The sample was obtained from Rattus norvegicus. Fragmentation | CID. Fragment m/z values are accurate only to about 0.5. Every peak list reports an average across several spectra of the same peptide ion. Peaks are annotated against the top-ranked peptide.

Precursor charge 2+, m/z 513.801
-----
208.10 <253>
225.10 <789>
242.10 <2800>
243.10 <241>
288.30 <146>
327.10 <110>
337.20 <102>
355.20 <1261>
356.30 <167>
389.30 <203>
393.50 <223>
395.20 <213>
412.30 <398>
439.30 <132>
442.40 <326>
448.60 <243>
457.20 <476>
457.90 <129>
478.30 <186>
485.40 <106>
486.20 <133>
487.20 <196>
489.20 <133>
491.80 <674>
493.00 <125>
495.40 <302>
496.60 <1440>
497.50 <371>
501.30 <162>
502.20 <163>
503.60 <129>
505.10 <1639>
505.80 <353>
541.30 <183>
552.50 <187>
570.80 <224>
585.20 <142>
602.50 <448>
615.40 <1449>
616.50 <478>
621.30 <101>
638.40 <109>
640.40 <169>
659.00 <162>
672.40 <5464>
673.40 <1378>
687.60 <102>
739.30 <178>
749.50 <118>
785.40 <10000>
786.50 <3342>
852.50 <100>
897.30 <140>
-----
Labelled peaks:
m/z 389.30: y3 +TLR
m/z 615.40: y5 +PE
m/z 672.40: y6 +G
m/z 785.40: y7 +L
m/z 457.20: y8^2 +Q
m/z 242.10: b2 +LQ
m/z 355.20: b3 +L
m/z 412.30: b4 +G
m/z 225.10: b2-NH3
m/z 395.20: b4-NH3
m/z 505.10: parent-H2O^2
m/z 356.30: b3 M+1
m/z 616.50: y5 M+1
m/z 673.40: y6 M+1
m/z 786.50: y7 M+1
Match: LQLGPETLR [confident]
From protein: Alpha-methylacyl-CoA racemase (Amacr, P70473); Location: 88-96